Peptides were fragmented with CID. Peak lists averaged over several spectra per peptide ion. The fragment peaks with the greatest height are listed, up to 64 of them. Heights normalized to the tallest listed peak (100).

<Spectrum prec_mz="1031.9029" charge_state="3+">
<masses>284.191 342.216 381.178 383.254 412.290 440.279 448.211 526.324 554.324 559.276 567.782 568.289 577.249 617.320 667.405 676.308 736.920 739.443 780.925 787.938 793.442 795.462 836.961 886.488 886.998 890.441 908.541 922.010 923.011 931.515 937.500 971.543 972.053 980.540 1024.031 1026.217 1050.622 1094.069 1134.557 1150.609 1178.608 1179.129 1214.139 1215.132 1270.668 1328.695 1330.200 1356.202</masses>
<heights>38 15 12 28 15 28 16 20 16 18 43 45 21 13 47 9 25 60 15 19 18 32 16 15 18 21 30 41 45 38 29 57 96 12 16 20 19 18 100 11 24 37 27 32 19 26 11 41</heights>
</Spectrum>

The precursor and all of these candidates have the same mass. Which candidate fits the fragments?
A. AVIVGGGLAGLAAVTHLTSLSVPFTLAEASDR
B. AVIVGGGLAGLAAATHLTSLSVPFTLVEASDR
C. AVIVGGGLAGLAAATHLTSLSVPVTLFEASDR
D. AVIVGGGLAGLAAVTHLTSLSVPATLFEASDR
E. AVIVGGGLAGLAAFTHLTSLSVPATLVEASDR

It's B: AVIVGGGLAGLAAATHLTSLSVPFTLVEASDR. The counts of b and y ions that match are 15 for A, 21 for B, 19 for C, 14 for D and 16 for E.

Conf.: 99%
Assigned peaks: 448.211 y4, 577.249 y5, 676.308 y6, 890.441 y8, 1134.557 y10, 567.782 y10 2+, 617.320 y11 2+, 1178.608 y23 2+, 1214.139 y24 2+, 1270.668 y25 2+, 1356.202 y28 2+, 937.500 y29 3+, 284.191 b3, 383.254 b4, 440.279 b5, 554.324 b7, 667.405 b8, 795.462 b10, 908.541 b11, 1050.622 b13, 736.920 b17 2+, 980.540 b22 2+, 559.276 y10-NH3 2+, 922.010 b21-H2O 2+, 971.543 b22-H2O 2+, 412.290 a5, 526.324 a7, 1026.217 p-NH3 3+, 381.178 internal-AATH, 568.289 y10 2+ M+1, 972.053 b22-H2O 2+ M+1, 1179.129 y23 2+ M+1